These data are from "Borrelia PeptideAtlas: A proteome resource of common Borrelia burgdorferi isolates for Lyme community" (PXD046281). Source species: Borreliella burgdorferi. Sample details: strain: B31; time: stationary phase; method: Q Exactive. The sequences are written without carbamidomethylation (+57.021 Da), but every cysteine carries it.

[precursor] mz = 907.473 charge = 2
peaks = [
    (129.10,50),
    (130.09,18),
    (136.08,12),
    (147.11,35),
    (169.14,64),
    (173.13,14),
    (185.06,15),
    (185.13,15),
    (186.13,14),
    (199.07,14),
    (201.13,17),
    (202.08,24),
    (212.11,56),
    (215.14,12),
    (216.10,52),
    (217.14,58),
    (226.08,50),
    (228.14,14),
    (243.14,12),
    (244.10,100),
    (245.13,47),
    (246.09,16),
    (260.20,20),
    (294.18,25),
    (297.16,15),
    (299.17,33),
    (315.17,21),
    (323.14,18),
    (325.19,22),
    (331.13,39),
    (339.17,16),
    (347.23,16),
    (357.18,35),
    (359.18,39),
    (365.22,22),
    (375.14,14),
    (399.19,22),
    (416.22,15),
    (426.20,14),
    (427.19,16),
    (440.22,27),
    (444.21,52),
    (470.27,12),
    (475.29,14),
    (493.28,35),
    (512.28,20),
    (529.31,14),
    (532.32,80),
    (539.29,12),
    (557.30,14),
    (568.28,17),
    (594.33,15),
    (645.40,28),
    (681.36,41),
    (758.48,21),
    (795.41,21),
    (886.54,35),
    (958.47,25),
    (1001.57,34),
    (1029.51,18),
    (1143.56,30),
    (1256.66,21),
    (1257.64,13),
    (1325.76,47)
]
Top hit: LMNEPNIDGALIGGASLK picked at isotope +1
Match confidence: moderate
Alternative assignments: LMN(deam)EPNIDGALIGGASLK [very low]
Precursor neutral mass: 1812.931 Da (M+1 peak)
Peak annotations (top candidate): 129.10 y1-H2O, 130.09 y1-NH3, 147.11 y1, 216.10 int. GAS, 217.14 a2, 228.14 int. IGG, 244.10 int. DGA, 245.13 b2, 260.20 y2, 299.17 int. IGGA, 325.19 int. PNI, 347.23 y3, 357.18 int. IDGA, 359.18 b3, 375.14 int. MNE, 440.22 int. PNID, 475.29 y5, 532.32 y6, 568.28 int. PNIDGA, 645.40 y7, 758.48 y8, 886.54 y10, 1001.57 y11, 1325.76 y14